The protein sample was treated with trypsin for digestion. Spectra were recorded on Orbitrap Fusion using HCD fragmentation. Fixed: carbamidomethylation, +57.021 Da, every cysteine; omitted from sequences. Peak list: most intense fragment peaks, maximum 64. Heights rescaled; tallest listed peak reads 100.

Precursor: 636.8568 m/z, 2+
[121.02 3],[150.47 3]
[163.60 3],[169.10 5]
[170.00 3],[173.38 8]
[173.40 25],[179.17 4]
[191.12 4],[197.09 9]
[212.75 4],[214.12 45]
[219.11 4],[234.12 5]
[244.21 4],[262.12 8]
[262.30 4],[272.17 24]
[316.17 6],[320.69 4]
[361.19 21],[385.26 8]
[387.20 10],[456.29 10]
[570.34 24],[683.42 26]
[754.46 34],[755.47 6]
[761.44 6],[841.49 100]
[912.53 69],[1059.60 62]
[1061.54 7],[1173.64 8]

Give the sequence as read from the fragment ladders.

The precursor's neutral mass is 1271.699 Da, given m/z 636.8568 and charge 2+.

y ions, from the C-terminus, starting at water plus a proton (19.018):
y2 272.17: +253.15 = a gap that could be P + R
y3 385.26: +113.09 = L/I
y4 456.29: +71.03 = A
y5 570.34: +114.05 = N
y6 683.42: +113.08 = L/I
y7 754.46: +71.04 = A
y8 841.49: +87.03 = S
y9 912.53: +71.04 = A
y10 1059.60: +147.07 = F
y11 1173.64: +114.04 = N
Remaining mass between the last y ion and MH+: 99.07 = V

From the N-terminus, the b series, with one proton (1.007) as its origin:
b2 214.12: +213.11 = a gap that could be G + R, or N + V
b3 361.19: +147.07 = F

Sequence with mass gaps: VNFASALNAL[253.15]. L = Leu or Ile.

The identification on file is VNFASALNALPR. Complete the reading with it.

253.15: PR, 253.154 by calculation
The whole peptide comes to 1271.699 Da, against 1271.699 measured.

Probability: 99%
Assignments: 841.49 is y8; 912.53 is y9; 1059.60 is y10; 214.12 is b2; 754.46 is y7; 683.42 is y6; 570.34 is y5; 272.17 is y2; 361.19 is b3; 456.29 is y4; 197.09 is b2-NH3; 385.26 is y3; 1173.64 is y11; 262.12 is internal NF; 234.12 is internal NF-CO; 191.12 is internal FA-CO; 219.11 is internal FA